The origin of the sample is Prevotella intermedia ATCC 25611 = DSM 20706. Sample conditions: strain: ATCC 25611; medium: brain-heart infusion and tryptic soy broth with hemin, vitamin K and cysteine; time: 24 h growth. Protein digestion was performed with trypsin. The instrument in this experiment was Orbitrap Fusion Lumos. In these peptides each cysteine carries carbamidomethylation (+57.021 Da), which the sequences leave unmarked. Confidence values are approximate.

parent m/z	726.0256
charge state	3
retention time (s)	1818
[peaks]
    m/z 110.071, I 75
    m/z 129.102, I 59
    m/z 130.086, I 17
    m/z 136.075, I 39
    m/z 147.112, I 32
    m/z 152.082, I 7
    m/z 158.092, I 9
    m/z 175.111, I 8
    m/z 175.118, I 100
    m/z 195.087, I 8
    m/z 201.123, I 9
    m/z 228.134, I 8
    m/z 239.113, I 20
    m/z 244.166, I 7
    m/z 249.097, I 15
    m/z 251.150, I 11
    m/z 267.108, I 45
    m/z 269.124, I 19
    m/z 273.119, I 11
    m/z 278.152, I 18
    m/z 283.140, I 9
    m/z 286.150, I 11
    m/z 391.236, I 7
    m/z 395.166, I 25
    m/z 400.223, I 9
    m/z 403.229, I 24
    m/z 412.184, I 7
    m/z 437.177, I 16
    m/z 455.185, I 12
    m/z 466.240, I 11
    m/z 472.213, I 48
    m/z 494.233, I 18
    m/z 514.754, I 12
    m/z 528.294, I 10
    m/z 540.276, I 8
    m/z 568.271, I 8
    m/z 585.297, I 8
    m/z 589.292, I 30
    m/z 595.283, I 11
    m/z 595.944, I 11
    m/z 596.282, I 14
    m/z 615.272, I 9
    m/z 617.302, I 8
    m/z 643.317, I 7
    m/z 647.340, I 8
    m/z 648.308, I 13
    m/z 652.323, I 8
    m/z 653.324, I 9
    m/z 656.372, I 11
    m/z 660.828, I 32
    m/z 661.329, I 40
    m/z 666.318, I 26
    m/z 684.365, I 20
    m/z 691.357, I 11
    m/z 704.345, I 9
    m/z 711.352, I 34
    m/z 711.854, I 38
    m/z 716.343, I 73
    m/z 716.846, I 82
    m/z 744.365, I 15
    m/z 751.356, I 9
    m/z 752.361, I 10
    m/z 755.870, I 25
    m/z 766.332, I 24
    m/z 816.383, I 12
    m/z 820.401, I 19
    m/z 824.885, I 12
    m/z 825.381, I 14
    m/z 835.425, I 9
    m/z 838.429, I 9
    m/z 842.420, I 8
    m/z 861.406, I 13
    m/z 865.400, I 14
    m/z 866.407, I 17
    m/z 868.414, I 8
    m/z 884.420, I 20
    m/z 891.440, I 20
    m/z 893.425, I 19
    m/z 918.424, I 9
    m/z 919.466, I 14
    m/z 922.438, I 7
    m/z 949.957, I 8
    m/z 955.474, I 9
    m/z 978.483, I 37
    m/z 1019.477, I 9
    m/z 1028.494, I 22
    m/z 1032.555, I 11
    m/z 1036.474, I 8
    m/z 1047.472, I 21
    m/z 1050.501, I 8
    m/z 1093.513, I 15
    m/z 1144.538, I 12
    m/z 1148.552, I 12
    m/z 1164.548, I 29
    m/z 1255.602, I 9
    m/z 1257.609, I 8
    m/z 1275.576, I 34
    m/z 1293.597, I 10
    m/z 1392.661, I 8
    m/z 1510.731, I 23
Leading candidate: HEGAVTAPGTNLHFSEHLMK, probability 99%
PTMs: none | Intensity explained: 41% | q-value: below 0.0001 | Order taken from the database: H1-E2, G3-A4, P8-G9, N11-L12, S15-E16
Interpreted peaks: H immonium = 110.071; y1-H2O = 129.102; y1-NH3 = 130.086; y1 = 147.112; a2 = 239.113; b2-H2O = 249.097; b2 = 267.108; internal-GTN = 273.119; y2 = 278.152; y3 = 391.236; b4 = 395.166; a5 = 466.240; b5 = 494.233; y8²⁺ = 514.754; y4 = 528.294; b6 = 595.283; b13²⁺ = 643.317; b7-H2O = 648.308; b7 = 666.318; b14²⁺ = 716.846; y6 = 744.365; b15-H2O²⁺ = 751.356; y13²⁺ = 755.870; b16-NH3²⁺ = 816.383; b9 = 820.401; b16²⁺ = 824.885; b16²⁺ isotope = 825.381; b17-H2O²⁺ = 884.420; y7 = 891.440; b17²⁺ = 893.425; b18²⁺ = 949.957; y18²⁺ = 955.474; y8 = 1028.494; b12 = 1148.552; y10 = 1255.602; y13 = 1510.731
Probable co-eluting peptide: VQQHIYDPYIVEETGEKK, charge 3, m/z 726.03; its peaks: b2 = 228.134; y6 = 691.357; y8 = 919.466; y9 = 1032.555; b9 = 1144.538